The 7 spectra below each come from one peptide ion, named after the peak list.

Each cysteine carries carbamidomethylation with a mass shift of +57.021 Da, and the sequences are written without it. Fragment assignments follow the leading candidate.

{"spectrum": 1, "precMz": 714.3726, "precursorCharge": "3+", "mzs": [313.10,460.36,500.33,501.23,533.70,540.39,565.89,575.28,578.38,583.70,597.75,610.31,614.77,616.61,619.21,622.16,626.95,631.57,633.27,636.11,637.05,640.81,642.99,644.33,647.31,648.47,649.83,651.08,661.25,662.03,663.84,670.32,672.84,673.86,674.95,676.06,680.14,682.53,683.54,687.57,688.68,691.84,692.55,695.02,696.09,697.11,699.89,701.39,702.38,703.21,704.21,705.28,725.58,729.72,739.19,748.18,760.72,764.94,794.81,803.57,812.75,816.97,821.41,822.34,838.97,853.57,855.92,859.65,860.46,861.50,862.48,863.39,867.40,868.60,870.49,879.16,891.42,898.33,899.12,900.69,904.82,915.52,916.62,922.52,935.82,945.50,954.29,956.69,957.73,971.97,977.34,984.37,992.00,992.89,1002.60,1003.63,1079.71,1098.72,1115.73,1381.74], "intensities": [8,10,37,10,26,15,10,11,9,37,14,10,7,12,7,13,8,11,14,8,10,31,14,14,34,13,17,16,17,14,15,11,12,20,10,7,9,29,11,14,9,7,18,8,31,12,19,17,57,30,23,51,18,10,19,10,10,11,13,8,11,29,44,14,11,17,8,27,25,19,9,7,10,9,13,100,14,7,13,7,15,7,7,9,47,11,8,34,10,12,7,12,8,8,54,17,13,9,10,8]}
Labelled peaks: 647.31 -> y5, 663.84 -> y11^2+, 879.16 -> y14^2+, 935.82 -> y15^2+, 992.00 -> y16^2+, 533.70 -> b9^2+, 640.81 -> b11^2+, 1381.74 -> b12, 691.84 -> b12^2+, 748.18 -> b13^2+, 984.37 -> b17^2+, 945.50 -> y8-NH3, 500.33 -> y4 or b5, 821.41 -> y13^2+ or b14^2+, 648.47 -> y5 iso1
Proposed sequence: ASIIDWENHLTTIFPEVR
Conf.: 99%
Mass error: +0.3 ppm
Matched intensity: 24%
Precursor neutral mass: 2140.096 Da

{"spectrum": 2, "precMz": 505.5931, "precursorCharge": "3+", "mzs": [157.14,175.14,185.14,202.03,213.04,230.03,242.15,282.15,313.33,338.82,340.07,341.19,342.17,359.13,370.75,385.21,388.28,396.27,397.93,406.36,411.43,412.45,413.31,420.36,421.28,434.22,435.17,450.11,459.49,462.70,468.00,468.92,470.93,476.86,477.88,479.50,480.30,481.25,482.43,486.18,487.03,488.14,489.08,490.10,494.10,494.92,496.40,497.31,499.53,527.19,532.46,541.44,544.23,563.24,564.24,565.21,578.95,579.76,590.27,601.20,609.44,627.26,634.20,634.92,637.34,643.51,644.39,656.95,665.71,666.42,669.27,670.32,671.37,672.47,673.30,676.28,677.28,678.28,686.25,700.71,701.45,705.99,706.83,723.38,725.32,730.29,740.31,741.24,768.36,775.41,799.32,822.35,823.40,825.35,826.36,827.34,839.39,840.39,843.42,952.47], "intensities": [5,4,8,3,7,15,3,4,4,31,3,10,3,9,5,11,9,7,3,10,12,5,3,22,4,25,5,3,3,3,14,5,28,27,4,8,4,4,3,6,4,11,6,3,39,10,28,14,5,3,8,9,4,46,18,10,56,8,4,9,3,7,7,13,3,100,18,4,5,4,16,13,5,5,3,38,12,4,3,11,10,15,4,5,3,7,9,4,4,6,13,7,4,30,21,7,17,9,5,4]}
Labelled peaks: 175.14 -> y1, 434.22 -> y3, 563.24 -> y4, 676.28 -> y5, 338.82 -> y5^2+, 775.41 -> y6, 388.28 -> y6^2+, 578.95 -> y10^2+, 643.51 -> y11^2+, 700.71 -> y12^2+, 230.03 -> b2, 359.13 -> b3, 544.23 -> b5, 740.31 -> b7, 839.39 -> b8, 420.36 -> b8^2+, 952.47 -> b9, 476.86 -> b9^2+, 213.04 -> b2-NH3, 527.19 -> b5-NH3, 532.46 -> b10-H2O^2+, 202.03 -> a2, 541.44 -> b10^2+ or y9-H2O^2+, 435.17 -> y3 iso1, 564.24 -> y4 iso1, 677.28 -> y5 iso1, 741.24 -> b7 iso1, 840.39 -> b8 iso1
Proposed sequence: NDEGKPVVLECVR
Conf.: 99%
Mass error: +1.1 ppm
Matched intensity: 46%
Precursor neutral mass: 1513.757 Da

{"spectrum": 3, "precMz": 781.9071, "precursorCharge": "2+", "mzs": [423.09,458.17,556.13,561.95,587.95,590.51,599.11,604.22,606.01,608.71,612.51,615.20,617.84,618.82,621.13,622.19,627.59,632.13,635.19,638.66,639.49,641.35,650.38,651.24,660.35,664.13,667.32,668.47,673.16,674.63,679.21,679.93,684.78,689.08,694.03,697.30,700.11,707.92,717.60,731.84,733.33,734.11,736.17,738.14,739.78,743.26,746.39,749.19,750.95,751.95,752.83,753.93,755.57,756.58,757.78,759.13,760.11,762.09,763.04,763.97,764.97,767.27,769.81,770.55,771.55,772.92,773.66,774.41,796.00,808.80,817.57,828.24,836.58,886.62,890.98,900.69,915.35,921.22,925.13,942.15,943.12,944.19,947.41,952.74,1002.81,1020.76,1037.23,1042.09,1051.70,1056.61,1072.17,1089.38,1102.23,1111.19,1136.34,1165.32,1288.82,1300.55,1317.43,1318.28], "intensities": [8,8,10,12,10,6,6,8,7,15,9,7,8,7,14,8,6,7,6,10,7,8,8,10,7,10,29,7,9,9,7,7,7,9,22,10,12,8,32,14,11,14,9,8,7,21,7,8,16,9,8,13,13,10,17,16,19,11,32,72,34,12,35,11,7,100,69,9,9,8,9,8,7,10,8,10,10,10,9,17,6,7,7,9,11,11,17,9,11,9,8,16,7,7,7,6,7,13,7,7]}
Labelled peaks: 458.17 -> y4, 621.13 -> y5, 736.17 -> y6, 604.22 -> y5-NH3, 1300.55 -> b12-NH3, 772.92 -> parent-H2O^2+
Proposed sequence: QVVTDVGKDYPDVK
Conf.: 98%
Mass error: +0.5 ppm
Matched intensity: 12%
Precursor neutral mass: 1561.800 Da

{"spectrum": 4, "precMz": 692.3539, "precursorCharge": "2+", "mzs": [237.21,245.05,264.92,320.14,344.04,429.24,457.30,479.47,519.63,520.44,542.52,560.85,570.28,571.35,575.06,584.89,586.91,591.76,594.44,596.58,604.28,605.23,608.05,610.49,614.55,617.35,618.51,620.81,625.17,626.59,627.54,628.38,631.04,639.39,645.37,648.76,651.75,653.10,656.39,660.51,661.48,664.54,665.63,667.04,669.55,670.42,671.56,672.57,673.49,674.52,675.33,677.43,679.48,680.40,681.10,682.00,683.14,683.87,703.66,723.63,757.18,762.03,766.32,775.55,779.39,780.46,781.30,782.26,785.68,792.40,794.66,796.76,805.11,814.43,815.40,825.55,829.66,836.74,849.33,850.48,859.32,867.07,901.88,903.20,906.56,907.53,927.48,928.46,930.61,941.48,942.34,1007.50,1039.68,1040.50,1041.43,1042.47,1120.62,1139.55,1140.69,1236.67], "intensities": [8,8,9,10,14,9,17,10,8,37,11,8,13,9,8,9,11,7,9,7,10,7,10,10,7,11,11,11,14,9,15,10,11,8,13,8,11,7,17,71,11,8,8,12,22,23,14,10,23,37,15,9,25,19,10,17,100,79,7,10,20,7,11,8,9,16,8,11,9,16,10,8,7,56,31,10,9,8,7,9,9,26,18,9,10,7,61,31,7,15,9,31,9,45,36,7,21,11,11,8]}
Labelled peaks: 594.44 -> y5, 814.43 -> y7, 927.48 -> y8, 1040.50 -> y9, 1139.55 -> y10, 1236.67 -> y11, 245.05 -> b2, 344.04 -> b3, 457.30 -> b4, 429.24 -> a4, 570.28 -> b5 or y10^2+, 683.14 -> parent-H2O^2+, 815.40 -> y7 iso1, 928.46 -> y8 iso1, 1041.43 -> y9 iso1
Proposed sequence: M[+15.9949]PVIIGYNFEGK
Conf.: 99%
Mass error: +2.0 ppm
Matched intensity: 28%
Precursor neutral mass: 1382.693 Da

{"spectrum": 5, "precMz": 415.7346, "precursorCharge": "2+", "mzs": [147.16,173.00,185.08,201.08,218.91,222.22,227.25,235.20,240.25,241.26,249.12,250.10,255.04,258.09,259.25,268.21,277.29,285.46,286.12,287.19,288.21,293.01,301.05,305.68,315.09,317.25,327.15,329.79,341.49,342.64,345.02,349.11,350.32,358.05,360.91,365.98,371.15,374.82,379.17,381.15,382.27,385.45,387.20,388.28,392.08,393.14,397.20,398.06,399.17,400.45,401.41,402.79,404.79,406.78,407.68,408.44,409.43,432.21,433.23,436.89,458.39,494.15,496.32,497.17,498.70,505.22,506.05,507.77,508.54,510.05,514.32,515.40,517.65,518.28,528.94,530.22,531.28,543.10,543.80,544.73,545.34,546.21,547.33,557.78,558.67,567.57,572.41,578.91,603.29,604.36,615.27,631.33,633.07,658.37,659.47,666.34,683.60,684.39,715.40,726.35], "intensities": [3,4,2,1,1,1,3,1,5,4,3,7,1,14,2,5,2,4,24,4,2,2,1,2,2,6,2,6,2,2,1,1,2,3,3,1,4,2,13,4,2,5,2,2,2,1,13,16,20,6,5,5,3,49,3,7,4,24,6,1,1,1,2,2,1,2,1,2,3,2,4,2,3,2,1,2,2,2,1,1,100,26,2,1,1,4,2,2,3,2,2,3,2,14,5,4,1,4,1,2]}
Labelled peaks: 147.16 -> y1, 317.25 -> y3, 432.21 -> y4, 545.34 -> y5, 658.37 -> y6, 173.00 -> b2, 286.12 -> b3, 399.17 -> b4, 514.32 -> b5, 684.39 -> b7, 268.21 -> b3-H2O, 381.15 -> b4-H2O, 496.32 -> b5-H2O, 666.34 -> b7-H2O, 258.09 -> a3, 406.78 -> parent-H2O^2+, 433.23 -> y4 iso1, 515.40 -> b5 iso1, 546.21 -> y5 iso1, 659.47 -> y6 iso1
Proposed sequence: DGLLDGLK
Conf.: 99%
Mass error: +0.1 ppm
Matched intensity: 58%
Precursor neutral mass: 829.455 Da

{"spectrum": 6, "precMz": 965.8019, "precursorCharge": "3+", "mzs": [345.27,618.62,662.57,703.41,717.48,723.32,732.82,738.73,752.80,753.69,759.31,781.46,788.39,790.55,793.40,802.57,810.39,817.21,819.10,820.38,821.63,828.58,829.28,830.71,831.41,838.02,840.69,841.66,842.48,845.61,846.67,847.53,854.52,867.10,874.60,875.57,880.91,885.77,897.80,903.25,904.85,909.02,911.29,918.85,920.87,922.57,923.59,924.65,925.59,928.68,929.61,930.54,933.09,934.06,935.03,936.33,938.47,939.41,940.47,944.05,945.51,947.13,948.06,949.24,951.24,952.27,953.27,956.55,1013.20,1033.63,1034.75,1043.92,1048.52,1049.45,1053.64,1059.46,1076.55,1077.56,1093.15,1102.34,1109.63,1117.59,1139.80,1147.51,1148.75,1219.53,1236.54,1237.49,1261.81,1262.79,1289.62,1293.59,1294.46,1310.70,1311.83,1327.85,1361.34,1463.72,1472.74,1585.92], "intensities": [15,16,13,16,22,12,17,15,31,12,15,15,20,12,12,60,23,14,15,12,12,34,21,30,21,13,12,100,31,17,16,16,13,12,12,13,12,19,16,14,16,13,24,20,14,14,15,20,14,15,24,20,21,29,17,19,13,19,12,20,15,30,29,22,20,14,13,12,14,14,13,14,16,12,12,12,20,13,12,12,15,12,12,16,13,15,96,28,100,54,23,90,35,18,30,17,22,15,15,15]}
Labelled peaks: 345.27 -> y3, 662.57 -> y6, 847.53 -> y8, 1076.55 -> y10, 1147.51 -> y11, 1310.70 -> y12, 854.52 -> y16^2+, 829.28 -> b8, 1059.46 -> b10, 1472.74 -> b14, 793.40 -> b15^2+, 1053.64 -> b20^2+, 1117.59 -> b21^2+, 1219.53 -> b23^2+, 1311.83 -> b25^2+, 1361.34 -> b26^2+, 945.51 -> y9-NH3, 1293.59 -> y12-NH3, 790.55 -> y7 or y15^2+, 1077.56 -> y10 iso1, 1294.46 -> y12-NH3 iso1
Proposed sequence: AYSGLSSYTEEQGVLYANDGQGFLAVR
Conf.: 90%
Mass error: +4.0 ppm
Matched intensity: 20%
Precursor neutral mass: 2894.384 Da

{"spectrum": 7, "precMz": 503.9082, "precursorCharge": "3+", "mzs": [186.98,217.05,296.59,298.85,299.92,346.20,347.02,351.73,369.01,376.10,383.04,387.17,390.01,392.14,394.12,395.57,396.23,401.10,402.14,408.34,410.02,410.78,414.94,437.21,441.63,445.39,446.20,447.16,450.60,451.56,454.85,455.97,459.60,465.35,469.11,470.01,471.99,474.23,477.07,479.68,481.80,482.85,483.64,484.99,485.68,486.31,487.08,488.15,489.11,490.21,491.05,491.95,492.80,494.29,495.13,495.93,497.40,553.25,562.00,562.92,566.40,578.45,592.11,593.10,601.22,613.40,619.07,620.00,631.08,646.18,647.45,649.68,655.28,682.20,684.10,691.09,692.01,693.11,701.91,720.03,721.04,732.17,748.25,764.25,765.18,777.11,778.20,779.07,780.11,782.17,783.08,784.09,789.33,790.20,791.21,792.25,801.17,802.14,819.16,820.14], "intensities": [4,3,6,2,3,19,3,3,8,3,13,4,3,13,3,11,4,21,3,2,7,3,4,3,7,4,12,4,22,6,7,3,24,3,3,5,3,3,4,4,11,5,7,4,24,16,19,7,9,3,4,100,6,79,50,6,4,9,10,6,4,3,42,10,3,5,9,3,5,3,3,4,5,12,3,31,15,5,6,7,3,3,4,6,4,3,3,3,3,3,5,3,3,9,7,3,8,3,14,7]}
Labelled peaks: 376.10 -> y3, 592.11 -> y5, 691.09 -> y6, 346.20 -> y6^2+, 790.20 -> y7, 395.57 -> y7^2+, 446.20 -> y8^2+, 562.00 -> y10^2+, 619.07 -> b6, 720.03 -> b7, 819.16 -> b8, 459.60 -> b9^2+, 487.08 -> y4-H2O, 553.25 -> y10-H2O^2+, 801.17 -> b8-H2O, 401.10 -> b8-H2O^2+, 450.60 -> b9-H2O^2+, 494.29 -> b10-H2O^2+, 593.10 -> y5 iso1, 620.00 -> b6 iso1, 692.01 -> y6 iso1, 721.04 -> b7 iso1, 802.14 -> b8-H2O iso1, 820.14 -> b8 iso1
Proposed sequence: EAGETMTVVSEQTK
Conf.: 99%
Mass error: -0.0 ppm
Matched intensity: 43%
Precursor neutral mass: 1508.703 Da

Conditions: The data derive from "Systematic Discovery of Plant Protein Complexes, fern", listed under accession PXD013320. The material is from Ceratopteris richardii. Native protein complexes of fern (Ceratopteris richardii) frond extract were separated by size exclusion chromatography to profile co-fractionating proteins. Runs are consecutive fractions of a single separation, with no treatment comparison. Frozen fronds powdered, extracted in Tris/NaCl/NP40 buffer, fractionated by SEC (BioSep SEC-s4000), SP3 bead digestion with trypsin, C18 desalting, Orbitrap Fusion data-dependent CID, 75 min gradient. The proteins underwent trypsin digestion. Spectra from Orbitrap Fusion. Fragments were measured at unit resolution, so match them within 0.5 m/z.